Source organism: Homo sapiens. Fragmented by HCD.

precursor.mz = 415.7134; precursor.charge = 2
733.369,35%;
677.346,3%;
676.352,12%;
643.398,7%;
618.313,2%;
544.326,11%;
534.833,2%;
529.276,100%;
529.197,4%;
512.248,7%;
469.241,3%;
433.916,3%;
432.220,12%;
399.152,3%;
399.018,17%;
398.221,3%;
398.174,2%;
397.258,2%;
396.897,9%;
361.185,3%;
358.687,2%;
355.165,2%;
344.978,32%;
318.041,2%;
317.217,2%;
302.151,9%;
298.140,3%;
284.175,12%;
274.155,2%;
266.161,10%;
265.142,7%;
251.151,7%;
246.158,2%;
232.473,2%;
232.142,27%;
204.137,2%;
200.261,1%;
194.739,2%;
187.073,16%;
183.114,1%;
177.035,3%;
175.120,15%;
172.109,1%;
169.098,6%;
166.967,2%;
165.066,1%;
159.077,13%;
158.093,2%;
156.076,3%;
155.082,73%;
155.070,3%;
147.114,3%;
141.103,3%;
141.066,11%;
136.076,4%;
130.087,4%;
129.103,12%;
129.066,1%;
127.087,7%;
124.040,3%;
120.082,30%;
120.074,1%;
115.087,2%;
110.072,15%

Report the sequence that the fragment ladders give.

With a charge of 2+, the precursor at m/z 415.7134 amounts to 829.412 Da as a neutral molecule.

Start at 19.018 (water plus a proton) and follow the y series from the C-terminus:
y1 175.120: +156.102 = R
y2 232.142: +57.022 = G
y3 361.185: +129.043 = E
y4 432.220: +71.035 = A
y5 529.276: +97.056 = P
y6 676.352: +147.076 = F
y7 733.369: +57.017 = G
From the last y ion to the intact peptide (MH+): 97.05 = P

b ladder (N-terminus first), start = proton (1.007):
b2 155.082: +154.075 = a gap consistent with G + P
b3 302.151: +147.069 = F

So the match is PGFPAEGR, and its mass works out to 829.408 Da.

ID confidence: confident, 99%
Interpreted peaks:
529.28 y5
155.08 b2
733.37 y7
120.08 Imm-F
232.14 y2
187.07 int(EG)
175.12 y1
159.08 int(EG-CO)
676.35 y6
432.22 y4
302.15 b3
127.09 a2
265.14 y5++
512.25 y5-NH3
169.10 int(PA)
361.19 y3
141.10 int(PA-CO)
298.14 int(PAE)
158.09 y1-NH3
355.17 int(PAEG)
274.16 a3